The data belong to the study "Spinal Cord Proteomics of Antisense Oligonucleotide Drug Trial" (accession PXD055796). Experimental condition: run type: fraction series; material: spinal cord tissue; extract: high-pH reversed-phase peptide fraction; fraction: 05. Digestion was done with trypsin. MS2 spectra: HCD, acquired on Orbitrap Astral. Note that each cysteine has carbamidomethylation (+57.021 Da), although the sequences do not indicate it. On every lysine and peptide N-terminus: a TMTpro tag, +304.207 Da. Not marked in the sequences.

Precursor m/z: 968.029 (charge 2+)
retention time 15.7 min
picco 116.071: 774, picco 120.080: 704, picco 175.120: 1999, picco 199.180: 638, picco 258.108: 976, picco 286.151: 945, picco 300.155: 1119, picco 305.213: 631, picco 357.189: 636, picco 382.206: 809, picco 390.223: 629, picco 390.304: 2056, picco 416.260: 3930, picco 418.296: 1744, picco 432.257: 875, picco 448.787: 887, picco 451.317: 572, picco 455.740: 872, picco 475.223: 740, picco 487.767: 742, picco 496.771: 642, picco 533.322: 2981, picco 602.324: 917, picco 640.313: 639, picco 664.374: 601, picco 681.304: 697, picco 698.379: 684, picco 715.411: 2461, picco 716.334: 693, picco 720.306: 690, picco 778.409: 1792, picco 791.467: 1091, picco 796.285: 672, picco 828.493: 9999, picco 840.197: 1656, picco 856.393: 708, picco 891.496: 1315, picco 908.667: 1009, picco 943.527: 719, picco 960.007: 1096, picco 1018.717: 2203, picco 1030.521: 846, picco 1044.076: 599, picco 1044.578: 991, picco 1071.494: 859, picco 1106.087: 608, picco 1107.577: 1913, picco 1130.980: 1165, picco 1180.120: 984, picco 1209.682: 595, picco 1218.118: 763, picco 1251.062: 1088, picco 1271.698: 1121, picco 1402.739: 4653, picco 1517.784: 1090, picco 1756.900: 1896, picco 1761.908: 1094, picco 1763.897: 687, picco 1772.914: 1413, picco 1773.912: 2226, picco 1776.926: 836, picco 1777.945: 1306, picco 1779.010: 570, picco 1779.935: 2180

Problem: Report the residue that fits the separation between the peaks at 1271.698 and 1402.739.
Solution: Subtraction gives 131.041, which matches the residue mass of methionine (M) (131.040).

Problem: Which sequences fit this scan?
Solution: IDMNLTDLLGELQR, high

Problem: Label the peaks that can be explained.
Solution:
* 175.12 = y1
* 416.26 = y3
* 602.32 = y5
* 715.41 = y6
* 828.49 = y7
* 943.53 = y8
* 1044.58 = y9
* 1271.70 = y11
* 1402.74 = y12
* 1517.78 = y13
* 418.30 = b1
* 533.32 = b2
* 664.37 = b3
* 778.41 = b4
* 891.50 = b5
* 1107.58 = b7
* 286.15 = y2-NH3
* 698.38 = y6-NH3
* 390.30 = a1
* 300.16 = int LGE
* 305.21 = whole tag

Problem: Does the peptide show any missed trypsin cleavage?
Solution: The peptide contains none.

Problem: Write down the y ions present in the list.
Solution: y1, y3, y5, y6, y7, y8, y9, y11, y12 and y13.